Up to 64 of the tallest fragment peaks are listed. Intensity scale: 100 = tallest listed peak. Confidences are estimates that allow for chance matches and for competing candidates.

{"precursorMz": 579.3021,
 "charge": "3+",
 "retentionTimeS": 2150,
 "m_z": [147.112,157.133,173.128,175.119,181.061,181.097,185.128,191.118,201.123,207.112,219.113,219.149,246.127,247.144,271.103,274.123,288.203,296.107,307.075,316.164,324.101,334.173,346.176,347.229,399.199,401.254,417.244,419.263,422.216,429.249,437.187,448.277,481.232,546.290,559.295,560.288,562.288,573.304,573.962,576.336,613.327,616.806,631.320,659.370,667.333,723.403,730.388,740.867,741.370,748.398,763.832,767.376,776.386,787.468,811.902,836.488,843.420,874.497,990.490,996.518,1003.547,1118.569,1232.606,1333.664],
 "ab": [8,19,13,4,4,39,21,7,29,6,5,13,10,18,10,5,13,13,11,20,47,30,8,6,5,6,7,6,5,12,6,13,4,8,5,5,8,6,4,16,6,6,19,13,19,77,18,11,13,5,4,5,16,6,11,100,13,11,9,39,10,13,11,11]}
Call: IAAFTNDESKLEELR
Estimated confidence: confident, 99%
Modified residues: none | Chemical formula: C75H122N20O27 | Monoisotopic mass: 1734.8788 Da | Precursor error: +3.2 ppm | Share of listed intensity explained: 25% | Backbone bonds with an ion: 14 of 14 | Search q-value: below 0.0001 | Protein match: Large ribosomal subunit protein uL1m (MRPL1, Q04599) | Residues: 128-142 | Organism: Saccharomyces cerevisiae | Neutral mass: 1734.884 Da | Order not shown by the fragments: none
Identified fragments:
- 157.13: a2
- 175.12: y1
- 185.13: b2
- 288.20: y2
- 417.24: y3
- 546.29: y4
- 573.30: parent-18^3
- 616.81: y10^2
- 659.37: y5
- 667.33: y11^2
- 740.87: y12^2
- 741.37: y12^2+i
- 767.38: y13-18^2
- 776.39: y13^2
- 787.47: y6
- 811.90: y14^2
- 874.50: y7
- 1003.55: y8
- 1118.57: y9
- 1232.61: y10
- 1333.66: y11
Looks chimeric with: YC[+57.0215]IFQTTVK, charge 2, m/z 580.30; its peaks: y1 147.11, b2 324.10, y3 347.23, b3 437.19, y4 448.28, y5 576.34, y6 723.40, y7 836.49, y8 996.52

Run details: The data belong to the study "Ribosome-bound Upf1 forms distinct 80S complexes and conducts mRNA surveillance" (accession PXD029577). The sample originates from Saccharomyces cerevisiae. enzyme=trypsin.